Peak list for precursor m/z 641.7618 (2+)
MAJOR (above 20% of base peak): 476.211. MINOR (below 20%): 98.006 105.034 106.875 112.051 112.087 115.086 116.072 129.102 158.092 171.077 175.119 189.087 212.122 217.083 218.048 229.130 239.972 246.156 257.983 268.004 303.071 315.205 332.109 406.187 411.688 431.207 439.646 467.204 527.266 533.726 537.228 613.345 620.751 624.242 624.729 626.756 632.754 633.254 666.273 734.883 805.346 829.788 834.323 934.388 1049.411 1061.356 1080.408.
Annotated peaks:
* 112.087 = imm R-NH3
* 158.092 = y1-NH3
* 175.119 = y1
* 189.087 = a2
* 217.083 = b2
* 229.130 = y2-NH3
* 246.156 = y2
* 332.109 = b3
* 406.187 = y3
* 411.688 = y6++
* 467.204 = y7-H2O++
* 476.211 = y7++
* 533.726 = y8++
* 537.228 = y4
* 632.754 = parent-H2O++
* 633.254 = parent-NH3++
* 666.273 = y5
* 805.346 = y6-NH3
* 934.388 = y7-NH3
* 1049.411 = y8-NH3
Sequence: SEDEREMC[+57.0215]AR (prob. 99%)
Elemental formula: C47H79N17O21S2; Precursor error: +1.0 ppm; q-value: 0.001; Neutral mass: 1281.509 Da; Residues the ladder does not order: S1-E2

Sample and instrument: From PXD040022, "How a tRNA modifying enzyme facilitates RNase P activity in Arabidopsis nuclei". Species: Nicotiana benthamiana. Conditions of this sample: material: leaves; extract: immunoprecipitation. For digestion, trypsin was used. Acquired on Q Exactive.